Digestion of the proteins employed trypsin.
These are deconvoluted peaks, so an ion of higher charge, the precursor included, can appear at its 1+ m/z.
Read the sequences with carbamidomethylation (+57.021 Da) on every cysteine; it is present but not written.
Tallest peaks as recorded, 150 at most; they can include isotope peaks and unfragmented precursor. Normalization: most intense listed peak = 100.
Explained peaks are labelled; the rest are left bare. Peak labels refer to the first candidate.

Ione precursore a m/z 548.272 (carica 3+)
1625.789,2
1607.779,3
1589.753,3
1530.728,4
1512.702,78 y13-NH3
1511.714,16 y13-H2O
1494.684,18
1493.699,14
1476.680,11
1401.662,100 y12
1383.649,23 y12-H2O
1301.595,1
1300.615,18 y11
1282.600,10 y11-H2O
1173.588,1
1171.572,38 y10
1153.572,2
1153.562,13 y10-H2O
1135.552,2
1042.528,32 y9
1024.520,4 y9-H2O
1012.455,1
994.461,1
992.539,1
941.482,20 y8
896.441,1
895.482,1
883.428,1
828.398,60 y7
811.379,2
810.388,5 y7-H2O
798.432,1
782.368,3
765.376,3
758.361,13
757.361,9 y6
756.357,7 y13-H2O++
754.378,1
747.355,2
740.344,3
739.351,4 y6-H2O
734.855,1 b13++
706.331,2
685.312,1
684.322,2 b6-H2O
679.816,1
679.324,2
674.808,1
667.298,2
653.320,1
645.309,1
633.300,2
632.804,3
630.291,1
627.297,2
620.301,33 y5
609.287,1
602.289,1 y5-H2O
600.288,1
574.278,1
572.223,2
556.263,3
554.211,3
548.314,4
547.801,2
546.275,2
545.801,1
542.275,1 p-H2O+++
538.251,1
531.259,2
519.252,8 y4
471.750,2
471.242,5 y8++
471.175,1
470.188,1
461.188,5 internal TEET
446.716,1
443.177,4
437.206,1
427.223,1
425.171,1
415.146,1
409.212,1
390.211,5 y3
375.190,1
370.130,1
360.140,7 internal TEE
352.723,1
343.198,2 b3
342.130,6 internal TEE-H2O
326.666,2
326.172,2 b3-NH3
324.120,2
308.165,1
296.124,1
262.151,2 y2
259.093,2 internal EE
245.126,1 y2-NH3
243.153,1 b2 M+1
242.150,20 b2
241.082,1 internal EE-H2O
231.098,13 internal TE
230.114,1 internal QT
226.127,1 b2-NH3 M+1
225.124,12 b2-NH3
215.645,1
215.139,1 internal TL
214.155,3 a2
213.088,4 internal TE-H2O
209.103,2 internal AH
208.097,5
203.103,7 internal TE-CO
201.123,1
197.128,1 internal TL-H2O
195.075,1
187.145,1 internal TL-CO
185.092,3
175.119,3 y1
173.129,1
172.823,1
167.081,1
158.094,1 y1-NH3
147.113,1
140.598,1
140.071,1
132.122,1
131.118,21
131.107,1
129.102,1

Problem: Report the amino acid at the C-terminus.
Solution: Arginine (R)

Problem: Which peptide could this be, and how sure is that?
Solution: {"LQTEETLAHTEQSR": "99%"}